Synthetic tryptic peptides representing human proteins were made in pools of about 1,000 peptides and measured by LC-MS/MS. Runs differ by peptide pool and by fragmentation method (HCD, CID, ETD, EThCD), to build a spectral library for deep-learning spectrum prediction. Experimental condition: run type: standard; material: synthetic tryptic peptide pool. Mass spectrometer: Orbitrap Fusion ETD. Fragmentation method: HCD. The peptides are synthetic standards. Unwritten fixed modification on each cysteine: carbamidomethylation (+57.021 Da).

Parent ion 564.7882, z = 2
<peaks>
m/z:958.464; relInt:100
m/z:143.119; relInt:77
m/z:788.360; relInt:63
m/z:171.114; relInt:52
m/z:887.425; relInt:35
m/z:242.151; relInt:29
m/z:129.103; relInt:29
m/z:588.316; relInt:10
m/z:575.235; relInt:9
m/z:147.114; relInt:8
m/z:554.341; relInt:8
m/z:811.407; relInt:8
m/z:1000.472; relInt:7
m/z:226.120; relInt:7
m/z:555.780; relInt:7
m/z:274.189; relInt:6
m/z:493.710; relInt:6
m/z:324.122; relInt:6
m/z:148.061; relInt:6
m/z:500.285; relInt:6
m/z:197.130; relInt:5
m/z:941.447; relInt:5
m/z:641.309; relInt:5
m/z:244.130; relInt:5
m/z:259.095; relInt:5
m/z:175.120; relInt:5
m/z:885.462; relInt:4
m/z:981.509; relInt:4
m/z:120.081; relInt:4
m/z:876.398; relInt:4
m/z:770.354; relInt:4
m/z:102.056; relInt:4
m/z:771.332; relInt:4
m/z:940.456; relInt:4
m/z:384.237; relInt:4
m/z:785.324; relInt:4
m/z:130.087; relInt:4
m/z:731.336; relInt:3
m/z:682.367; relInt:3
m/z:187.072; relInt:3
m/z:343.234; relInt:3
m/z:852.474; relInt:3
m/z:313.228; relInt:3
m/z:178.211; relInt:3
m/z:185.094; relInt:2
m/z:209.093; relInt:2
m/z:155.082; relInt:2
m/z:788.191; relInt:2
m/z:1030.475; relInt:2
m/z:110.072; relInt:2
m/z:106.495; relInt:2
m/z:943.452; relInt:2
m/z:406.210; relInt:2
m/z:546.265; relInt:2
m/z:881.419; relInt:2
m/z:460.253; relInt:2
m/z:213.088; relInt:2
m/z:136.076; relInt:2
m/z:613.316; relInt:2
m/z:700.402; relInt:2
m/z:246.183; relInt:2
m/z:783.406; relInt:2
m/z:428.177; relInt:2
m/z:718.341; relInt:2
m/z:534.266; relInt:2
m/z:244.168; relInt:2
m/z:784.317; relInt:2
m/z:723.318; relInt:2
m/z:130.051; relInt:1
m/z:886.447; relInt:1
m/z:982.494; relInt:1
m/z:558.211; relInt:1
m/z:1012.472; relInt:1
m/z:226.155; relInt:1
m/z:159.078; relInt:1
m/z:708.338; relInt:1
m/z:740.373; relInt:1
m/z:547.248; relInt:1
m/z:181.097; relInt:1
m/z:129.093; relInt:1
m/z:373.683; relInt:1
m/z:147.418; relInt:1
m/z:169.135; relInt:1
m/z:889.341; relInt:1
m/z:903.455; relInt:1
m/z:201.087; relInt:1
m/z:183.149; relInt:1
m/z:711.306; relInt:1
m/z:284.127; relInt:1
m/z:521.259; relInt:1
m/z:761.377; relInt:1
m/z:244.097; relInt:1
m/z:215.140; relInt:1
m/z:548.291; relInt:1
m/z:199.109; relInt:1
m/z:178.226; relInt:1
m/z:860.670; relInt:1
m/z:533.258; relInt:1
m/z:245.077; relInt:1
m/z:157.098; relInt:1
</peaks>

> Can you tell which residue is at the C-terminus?
Glutamate, E.

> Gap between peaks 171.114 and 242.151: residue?
The gap is 71.037, which matches alanine (A), residue mass 71.037.

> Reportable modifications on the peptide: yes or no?
No modification to report.

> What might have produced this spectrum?
* AVAVGRPSNEE (very high, 99%)

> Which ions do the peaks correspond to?
958.464 (y9) | 143.119 (a2) | 788.360 (y7) | 171.114 (b2) | 887.425 (y8) | 242.151 (b3) | 129.103 (int(VG-CO)) | 575.235 (y5) | 554.341 (b6) | 555.780 (p-H2O++) | 148.061 (y1) | 259.095 (y2-H2O) | 981.509 (b10) | 102.056 (immonium E) | 771.332 (y7-NH3) | 940.456 (y9-H2O) | 384.237 (int(AVGR)) | 731.336 (y6) | 852.474 (b9) | 185.094 (int(PS)) | 428.177 (int(PSNE)) | 130.051 (y1-H2O) | 558.211 (y5-NH3) | 244.097 (int(NE)) | 157.098 (int(VG))

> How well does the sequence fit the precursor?
Theory gives m/z 564.7858; the error is then +4.2 ppm.

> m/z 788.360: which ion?
At m/z 788.360: y7, corresponding to the last 7 residues (GRPSNEE), charge 1+.

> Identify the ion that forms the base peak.
The peak at m/z 958.464 comes from y9, that is, the last 9 residues (AVGRPSNEE), charge 1+.

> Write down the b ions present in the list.
b2, b3, b6, b9 and b10.